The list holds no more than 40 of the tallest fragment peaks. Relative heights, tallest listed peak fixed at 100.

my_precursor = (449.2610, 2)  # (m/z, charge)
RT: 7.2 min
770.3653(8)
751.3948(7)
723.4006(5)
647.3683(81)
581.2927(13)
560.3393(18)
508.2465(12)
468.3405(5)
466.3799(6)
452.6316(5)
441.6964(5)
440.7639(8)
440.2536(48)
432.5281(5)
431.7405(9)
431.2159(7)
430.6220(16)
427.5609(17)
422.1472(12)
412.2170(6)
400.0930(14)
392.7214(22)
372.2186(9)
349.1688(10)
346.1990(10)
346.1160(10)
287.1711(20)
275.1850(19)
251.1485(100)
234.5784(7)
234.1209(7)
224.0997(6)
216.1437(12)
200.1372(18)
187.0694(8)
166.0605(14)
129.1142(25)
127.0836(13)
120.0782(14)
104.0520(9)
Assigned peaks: y6 647.3683, b2 +HL 251.1485, b7 751.3948, y7-NH3²⁺ 372.2186, prec-H2O²⁺ 440.2536
Peptide call: HLTVKGDK 0.65

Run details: This sample is of Homo sapiens origin. Conditions of this sample: strain: HepaRG; material: differentiated HepaRG cells. Protein digestion was performed with trypsin. Note that the instrument was 6550 iFunnel Q-TOF LC/MS.